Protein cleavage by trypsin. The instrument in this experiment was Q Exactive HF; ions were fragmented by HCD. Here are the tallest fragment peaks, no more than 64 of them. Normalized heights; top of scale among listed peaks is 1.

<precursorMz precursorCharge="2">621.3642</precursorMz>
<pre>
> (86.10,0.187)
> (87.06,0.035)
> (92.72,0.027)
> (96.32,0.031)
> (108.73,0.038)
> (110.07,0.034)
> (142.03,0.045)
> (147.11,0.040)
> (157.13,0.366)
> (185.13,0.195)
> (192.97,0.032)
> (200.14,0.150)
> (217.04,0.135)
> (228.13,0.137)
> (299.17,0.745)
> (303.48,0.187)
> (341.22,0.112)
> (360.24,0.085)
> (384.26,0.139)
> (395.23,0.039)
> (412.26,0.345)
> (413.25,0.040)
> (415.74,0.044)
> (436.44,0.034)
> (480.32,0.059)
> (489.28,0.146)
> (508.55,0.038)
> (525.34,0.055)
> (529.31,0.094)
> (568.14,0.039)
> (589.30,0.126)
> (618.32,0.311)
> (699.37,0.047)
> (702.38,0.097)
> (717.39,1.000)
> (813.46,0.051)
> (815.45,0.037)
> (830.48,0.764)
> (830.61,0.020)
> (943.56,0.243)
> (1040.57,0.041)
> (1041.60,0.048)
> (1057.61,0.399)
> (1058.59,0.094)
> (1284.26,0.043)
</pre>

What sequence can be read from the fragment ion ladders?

Precursor (2+) at m/z 621.3642: neutral mass 1240.714 Da.

y series | from C-terminus | start H2O + H+ (19.018):
y1 147.11: +128.09 = K
y3 360.24: +213.13 = a gap that may be G + R, or N + V (this step gives no order)
y4 489.28: +129.04 = E
y5 618.32: +129.04 = E
y6 717.39: +99.07 = V
y7 830.48: +113.09 = L/I
y8 943.56: +113.08 = L/I
y9 1057.61: +114.05 = N
Interval from the last y ion to the full peptide (MH+): 184.11 = a gap that may be A + L/I (this step gives no order)

b ladder as read from the N-terminus, with a proton (1.007) as the base:
b2 185.13: +184.12 = a gap that may be A + L/I (this step gives no order)
b3 299.17: +114.04 = N
b4 412.26: +113.09 = L/I
b5 525.34: +113.08 = L/I

Putting the steps together: <gap 184.12>NLLVEE<gap 213.13>K. This is not a full sequence. L stands for leucine or isoleucine, which have the same mass.

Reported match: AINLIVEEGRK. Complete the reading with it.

184.12: AI, 184.121 by calculation
213.13: GR, 213.123 by calculation
Whole peptide: calculated 1240.714 Da, measured 1240.714.

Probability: 99%
Annotated peaks: 86.10 imm. L/I; 87.06 imm. N; 147.11 y1; 157.13 a2; 185.13 b2; 200.14 internal-IN-CO; 228.13 internal-IN; 299.17 b3; 341.22 internal-INL; 360.24 y3; 384.26 a4; 395.23 b4-NH3; 412.26 b4; 415.74 y7++; 489.28 y4; 525.34 b5; 529.31 y9++; 618.32 y5; 717.39 y6; 813.46 y7-NH3; 830.48 y7; 943.56 y8; 1040.57 y9-NH3; 1057.61 y9